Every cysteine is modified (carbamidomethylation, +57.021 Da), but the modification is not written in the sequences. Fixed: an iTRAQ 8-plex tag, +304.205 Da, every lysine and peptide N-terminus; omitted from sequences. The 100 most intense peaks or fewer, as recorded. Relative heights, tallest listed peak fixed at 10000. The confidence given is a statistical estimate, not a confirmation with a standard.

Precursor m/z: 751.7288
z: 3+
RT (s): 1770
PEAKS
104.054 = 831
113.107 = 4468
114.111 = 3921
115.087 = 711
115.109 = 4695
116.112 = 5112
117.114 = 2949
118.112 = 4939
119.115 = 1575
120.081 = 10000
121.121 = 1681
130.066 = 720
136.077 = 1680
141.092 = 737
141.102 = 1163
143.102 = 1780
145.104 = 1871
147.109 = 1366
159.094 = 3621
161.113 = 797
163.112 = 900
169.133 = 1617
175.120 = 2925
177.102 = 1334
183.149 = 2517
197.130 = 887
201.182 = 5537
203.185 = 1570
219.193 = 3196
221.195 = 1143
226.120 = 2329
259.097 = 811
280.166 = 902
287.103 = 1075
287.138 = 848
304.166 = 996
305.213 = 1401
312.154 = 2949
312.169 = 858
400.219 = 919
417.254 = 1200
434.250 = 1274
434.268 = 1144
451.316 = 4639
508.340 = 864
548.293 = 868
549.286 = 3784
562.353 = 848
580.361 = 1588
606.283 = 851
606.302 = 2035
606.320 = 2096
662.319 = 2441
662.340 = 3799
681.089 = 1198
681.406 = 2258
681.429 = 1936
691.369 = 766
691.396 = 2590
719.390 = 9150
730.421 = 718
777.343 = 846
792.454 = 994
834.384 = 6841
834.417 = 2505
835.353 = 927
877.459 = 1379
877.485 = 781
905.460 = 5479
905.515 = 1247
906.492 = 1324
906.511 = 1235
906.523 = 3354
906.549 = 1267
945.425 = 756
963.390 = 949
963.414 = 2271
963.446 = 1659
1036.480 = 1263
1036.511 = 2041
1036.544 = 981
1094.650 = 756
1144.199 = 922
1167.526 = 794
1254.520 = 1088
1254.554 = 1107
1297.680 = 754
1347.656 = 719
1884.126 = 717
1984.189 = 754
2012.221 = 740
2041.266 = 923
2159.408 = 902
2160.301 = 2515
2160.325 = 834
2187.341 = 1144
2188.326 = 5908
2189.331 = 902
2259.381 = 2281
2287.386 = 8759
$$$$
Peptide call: EDGLWMPVDPQTEK - 0.99
Modifications: only the fixed ones | Calculated monoisotopic mass: 2252.1608 Da | Precursor error: +1.7 ppm | Explained intensity: 38% | Measured neutral mass: 2252.165 Da | Order not fixed by the main ion series: P7-D9, P10-Q11
Peak annotations: imm. M (104.054) | reporter ion (113.107) | reporter ion (114.111) | reporter ion (115.109) | reporter ion (116.112) | reporter ion (117.114) | reporter ion (118.112) | reporter ion (119.115) | reporter ion (121.121) | imm. W (159.094) | tag ion (305.213) | PVD internal (312.154) | b1 (434.250) | y1 (451.316) | b2 (549.286) | y2-18 (562.353) | y2 (580.361) | b3 (606.302) | y3 (681.406) | a4 (691.396) | b4 (719.390) | y4-17 (792.454) | b5 (905.460) | y5 (906.523) | b6 (1036.511) | b9 (1347.656)

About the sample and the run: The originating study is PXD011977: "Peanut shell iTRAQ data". Sample origin: Arachis hypogaea. Protease: trypsin. Run on TripleTOF 5600.